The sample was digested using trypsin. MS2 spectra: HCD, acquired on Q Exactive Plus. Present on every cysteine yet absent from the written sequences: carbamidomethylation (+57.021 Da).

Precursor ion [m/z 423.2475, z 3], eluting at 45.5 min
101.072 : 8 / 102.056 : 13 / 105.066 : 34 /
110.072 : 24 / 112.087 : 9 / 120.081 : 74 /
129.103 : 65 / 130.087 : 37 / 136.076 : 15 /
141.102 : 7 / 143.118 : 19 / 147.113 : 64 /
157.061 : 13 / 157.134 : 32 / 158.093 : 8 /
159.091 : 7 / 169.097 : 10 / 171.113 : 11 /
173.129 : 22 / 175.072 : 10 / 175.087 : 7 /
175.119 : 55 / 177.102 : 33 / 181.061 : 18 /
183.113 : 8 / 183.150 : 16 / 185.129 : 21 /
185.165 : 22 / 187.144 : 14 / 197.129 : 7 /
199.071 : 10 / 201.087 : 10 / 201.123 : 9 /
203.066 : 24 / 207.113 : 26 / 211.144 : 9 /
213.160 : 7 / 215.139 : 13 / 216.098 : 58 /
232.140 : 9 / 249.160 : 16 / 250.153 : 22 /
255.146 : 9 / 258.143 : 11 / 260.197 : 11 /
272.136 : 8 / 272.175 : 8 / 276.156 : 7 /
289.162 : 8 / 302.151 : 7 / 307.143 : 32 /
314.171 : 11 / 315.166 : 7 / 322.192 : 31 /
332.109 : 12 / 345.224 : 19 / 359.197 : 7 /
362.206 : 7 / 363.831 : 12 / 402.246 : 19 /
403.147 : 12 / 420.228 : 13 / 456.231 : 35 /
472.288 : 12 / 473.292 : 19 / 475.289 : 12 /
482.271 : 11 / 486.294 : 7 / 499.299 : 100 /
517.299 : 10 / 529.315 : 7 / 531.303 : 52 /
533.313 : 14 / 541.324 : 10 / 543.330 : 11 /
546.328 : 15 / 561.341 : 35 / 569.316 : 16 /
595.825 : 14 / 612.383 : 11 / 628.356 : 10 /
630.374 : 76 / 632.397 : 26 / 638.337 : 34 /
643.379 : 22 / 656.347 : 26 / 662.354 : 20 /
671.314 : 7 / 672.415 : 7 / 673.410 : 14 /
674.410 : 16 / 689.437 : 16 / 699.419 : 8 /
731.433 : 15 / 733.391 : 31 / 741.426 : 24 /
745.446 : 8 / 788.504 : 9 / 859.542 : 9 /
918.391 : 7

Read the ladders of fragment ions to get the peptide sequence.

A precursor at m/z 423.2475 with charge 3+ means a neutral mass of 1266.721 Da.

y series read C-terminus first; origin at water plus a proton (19.018):
y1 175.119: +156.101 = R
y2 289.162: +114.043 = N
y3 402.246: +113.084 = L/I
y4 499.299: +97.053 = P
y5 612.383: +113.084 = L/I
y6 699.419: +87.036 = S
Gap from the last y ion to MH+: 568.31 = a gap, left open

Stepping through the b ions from the N-terminus, beginning from a proton (1.007):
b(n) 456.231: +455.224 = a gap, left open
b(n) 569.316: +113.085 = L/I
b(n) 656.347: +87.031 = S

Result: <455.224>LSLPLNR, incomplete where a mass is shown. Leu and Ile weigh the same, so both are written L.

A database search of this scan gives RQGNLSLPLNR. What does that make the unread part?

Gap 455.224 -> RQGN (455.224)
Whole peptide: calculated 1266.716 Da, measured 1266.721.

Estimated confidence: 99%
Identified fragments: imm Q = 101.07 | imm R-17 = 112.09 | y1-17 = 158.09 | y1 = 175.12 | y4^2 = 250.15 | y2-17 = 272.14 | b5-18^2 = 276.16 | y2 = 289.16 | y3 = 402.25 | b4 = 456.23 | y4-17 = 482.27 | y4 = 499.30 | a5 = 541.32 | b5 = 569.32 | y5 = 612.38 | a6 = 628.36 | b6-18 = 638.34 | b6 = 656.35 | y6 = 699.42